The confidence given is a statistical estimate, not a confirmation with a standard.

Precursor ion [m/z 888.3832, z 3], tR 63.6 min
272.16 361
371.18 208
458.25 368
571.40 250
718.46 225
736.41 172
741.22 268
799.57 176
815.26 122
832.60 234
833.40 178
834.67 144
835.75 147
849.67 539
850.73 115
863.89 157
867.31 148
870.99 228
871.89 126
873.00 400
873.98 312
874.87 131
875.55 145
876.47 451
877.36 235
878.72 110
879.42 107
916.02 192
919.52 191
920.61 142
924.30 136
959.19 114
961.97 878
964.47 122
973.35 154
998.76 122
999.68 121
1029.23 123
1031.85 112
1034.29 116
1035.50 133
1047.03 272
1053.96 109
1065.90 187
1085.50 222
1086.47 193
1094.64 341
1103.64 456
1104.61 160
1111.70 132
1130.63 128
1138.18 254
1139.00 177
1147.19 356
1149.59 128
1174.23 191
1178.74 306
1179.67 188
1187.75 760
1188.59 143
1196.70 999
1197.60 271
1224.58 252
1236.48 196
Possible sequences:
* TNSGDQDDKYDSTSDDSNFLSVPR 0.99
Mods: none | Error: +0.4 ppm | Intensity explained: 47% | Cleavages seen: 11 of 23 | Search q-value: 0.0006 | Protein's organism: Mus musculus
What each peak is:
ion	m/z
b22²⁺	1196.70
b22-H2O²⁺	1187.75
b20²⁺	1103.64
b16²⁺	873.00
y4	458.25
y2	272.16
b21²⁺	1147.19
b20-H2O²⁺ or y19²⁺	1094.64
b19²⁺	1047.03
b21-H2O²⁺	1138.18
y22²⁺	1224.58
y5	571.40
y7	832.60
y6	718.46
y3	371.18
y11	1236.48
y16²⁺	916.02
y8	919.52
b16-H2O²⁺	863.89
b18²⁺ or y17²⁺	973.35
y8 13C	920.61
y10	1149.59
b15²⁺ or b8-H2O	815.26
b18-H2O²⁺ or y17-H2O²⁺	964.47

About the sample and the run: The material is from Mus musculus. Sample conditions: material: purified recombinant protein (ISM1-His); genotype: recombinant His-tagged Ism1; method: LC-MS, 6220 time-of-flight. Proteins were subjected to digestion with trypsin. Fragmentation method: CID. Fragments were measured at unit resolution, so match them within 0.5 m/z.